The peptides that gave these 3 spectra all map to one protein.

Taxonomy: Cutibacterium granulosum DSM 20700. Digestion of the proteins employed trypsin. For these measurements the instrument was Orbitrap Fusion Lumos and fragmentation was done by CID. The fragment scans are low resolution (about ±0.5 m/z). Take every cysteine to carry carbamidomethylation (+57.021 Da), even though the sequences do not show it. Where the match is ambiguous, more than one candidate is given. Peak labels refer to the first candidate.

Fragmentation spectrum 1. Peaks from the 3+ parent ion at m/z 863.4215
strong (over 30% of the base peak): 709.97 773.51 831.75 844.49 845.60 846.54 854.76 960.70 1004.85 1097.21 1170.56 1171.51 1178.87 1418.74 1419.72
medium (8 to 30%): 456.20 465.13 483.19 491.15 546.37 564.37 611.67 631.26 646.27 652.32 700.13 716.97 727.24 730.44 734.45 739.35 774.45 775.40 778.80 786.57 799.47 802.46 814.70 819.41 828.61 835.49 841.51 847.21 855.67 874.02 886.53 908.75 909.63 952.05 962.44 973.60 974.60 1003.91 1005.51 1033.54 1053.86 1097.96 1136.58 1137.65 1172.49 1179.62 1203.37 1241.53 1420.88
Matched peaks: [(483.19, "b4+"), (709.97, "y13++"), (773.51, "y7+"), (774.45, "y7+ isotope"), (844.49, "y8+"), (908.75, "b17++"), (960.70, "y18++"), (962.44, "b9+"), (973.60, "y9+"), (1003.91, "y19++"), (1005.51, "a10+"), (1033.54, "b10+"), (1053.86, "y20++"), (1097.21, "y21++"), (1136.58, "y10+"), (1137.65, "y10+ isotope"), (1170.56, "b11+"), (1171.51, "b11+ isotope"), (1178.87, "y22++"), (1418.74, "y13+"), (1419.72, "y13+ isotope")]
Proposed sequence: TMYSVSGHVAHPGQYEAPMGVTLR - confident, 99%

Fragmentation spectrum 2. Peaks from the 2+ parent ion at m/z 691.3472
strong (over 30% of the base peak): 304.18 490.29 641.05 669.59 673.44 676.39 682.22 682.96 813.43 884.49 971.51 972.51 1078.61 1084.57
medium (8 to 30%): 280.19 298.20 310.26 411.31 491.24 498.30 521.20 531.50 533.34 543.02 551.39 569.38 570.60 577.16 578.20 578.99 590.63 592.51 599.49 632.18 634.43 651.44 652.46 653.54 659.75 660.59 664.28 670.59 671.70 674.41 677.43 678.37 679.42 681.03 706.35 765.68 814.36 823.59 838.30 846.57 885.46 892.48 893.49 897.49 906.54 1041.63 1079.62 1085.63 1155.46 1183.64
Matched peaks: [(280.19, "b3-H2O+"), (298.20, "b3+"), (304.18, "y2+"), (411.31, "b4+"), (490.29, "y4+"), (491.24, "y4+ isotope"), (498.30, "b5+"), (543.02, "y9++"), (551.39, "b6-H2O+"), (569.38, "b6+"), (592.51, "y10++"), (641.05, "y11++"), (676.39, "y5+"), (677.43, "y5+ isotope"), (682.22, "precursor-H2O++"), (706.35, "b7+"), (813.43, "y6+"), (814.36, "y6+ isotope"), (884.49, "y7+"), (885.46, "y7+ isotope"), (892.48, "b8+"), (971.51, "y8+"), (972.51, "y8+ isotope"), (1078.61, "b10+"), (1079.62, "b10+ isotope"), (1084.57, "y9+"), (1085.63, "y9+ isotope"), (1183.64, "y10+")]
Proposed sequence: TPVLSAHWGEER - confident, 99%

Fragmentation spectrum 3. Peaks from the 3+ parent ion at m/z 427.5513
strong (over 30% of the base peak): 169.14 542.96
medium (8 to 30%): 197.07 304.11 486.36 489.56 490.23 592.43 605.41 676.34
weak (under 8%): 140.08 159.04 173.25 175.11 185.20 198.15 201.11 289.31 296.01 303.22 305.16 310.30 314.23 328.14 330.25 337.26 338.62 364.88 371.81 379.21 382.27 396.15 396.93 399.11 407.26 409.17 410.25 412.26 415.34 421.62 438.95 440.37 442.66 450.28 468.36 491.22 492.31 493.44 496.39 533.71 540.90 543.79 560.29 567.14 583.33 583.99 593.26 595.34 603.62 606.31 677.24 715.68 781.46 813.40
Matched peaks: [(159.04, "immonium W"), (169.14, "a2+"), (175.11, "y1+"), (197.07, "b2+"), (303.22, "b6++"), (304.11, "y2+"), (310.30, "b3+"), (407.26, "y6++"), (468.36, "b5+"), (486.36, "y8++"), (489.56, "b9++"), (490.23, "y4+"), (491.22, "y4+ isotope"), (542.96, "y9++"), (592.43, "y10++"), (605.41, "b6+"), (606.31, "b6+ isotope"), (676.34, "y5+"), (677.24, "y5+ isotope"), (813.40, "y6+")]
Proposed sequence: PVLSAHWGEER - confident, 99%

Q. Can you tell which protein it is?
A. NADH-quinone oxidoreductase subunit F (H641_05903, U1FA80).

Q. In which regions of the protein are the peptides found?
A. TPVLSAHWGEER (13-24), PVLSAHWGEER (14-24), TMYSVSGHVAHPGQYEAPMGVTLR (248-271).

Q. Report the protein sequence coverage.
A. 8% coverage, from 36 of 455 residues.